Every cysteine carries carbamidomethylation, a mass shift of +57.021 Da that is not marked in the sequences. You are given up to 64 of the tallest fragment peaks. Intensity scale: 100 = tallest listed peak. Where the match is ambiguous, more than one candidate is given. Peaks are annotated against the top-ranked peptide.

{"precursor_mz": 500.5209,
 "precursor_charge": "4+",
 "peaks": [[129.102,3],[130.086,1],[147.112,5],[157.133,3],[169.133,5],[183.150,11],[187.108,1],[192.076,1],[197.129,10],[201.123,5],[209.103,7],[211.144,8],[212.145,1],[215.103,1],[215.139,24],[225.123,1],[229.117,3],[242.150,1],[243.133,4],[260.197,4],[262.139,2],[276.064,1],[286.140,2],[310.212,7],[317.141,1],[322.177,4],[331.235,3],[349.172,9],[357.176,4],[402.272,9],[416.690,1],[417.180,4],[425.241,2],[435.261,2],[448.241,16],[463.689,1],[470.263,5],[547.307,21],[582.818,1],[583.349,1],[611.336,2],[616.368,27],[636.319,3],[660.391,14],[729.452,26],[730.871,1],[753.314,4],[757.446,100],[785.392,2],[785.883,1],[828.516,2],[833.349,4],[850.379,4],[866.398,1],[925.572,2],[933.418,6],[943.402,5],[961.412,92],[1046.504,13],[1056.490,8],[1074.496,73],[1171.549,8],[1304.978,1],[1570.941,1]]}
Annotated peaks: 147.112 is y(1) +K | 260.197 is y(2) +L | 331.235 is y(3) +A | 402.272 is y(4) +A | 616.368 is y(6) +DV | 729.452 is y(7) +L | 828.516 is y(8) +V | 925.572 is y(9) +P | 209.103 is b(2) +AH | 317.141 is b(6)++ | 833.349 is b(8) +AE | 417.180 is b(8)++ | 961.412 is b(9) +Q | 1074.496 is b(10) +L | 1171.549 is b(11) +P | 129.102 is y(1)-H2O | 130.086 is y(1)-NH3 | 943.402 is b(9)-H2O | 1056.490 is b(10)-H2O | 933.418 is a(9) | 1046.504 is a(10) | 169.133 is int(PV-CO) | 183.150 is int(LP-CO) | 187.108 is int(DV-CO) | 197.129 is int(PV) | 201.123 is int(LD-CO) | 211.144 is int(LP) | 215.103 is int(DV) | 229.117 is int(LD) | 242.150 is int(QL) | 286.140 is int(DVA) | 310.212 is int(LPV) | 357.176 is int(DVAA) | 425.241 is int(PVLD)
Plausible peptides:
#1 AHSAEHAEQLPVLDVAALK | 99%
Modified residues: none | Elemental formula: C88H143N25O28 | Monoisotopic mass: 1998.0534 Da | Matched intensity: 61% | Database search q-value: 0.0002 | Precursor neutral mass: 1998.054 Da | Order taken from the database: A1-H2, S3-H6, A7-E8, D14-V15

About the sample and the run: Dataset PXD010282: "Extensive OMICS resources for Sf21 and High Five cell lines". The study's record names Spodoptera frugiperda and Trichoplusia ni. Sample conditions: strain: High Five; material: cells; extract: tryptic peptides, high pH reversed-phase prefractionated; method: MaxQuant Andromeda peak list, HCD FTMS. Proteolytic enzyme: trypsin. Fragment peaks have been charge-reduced to 1+ wherever their charge could be determined.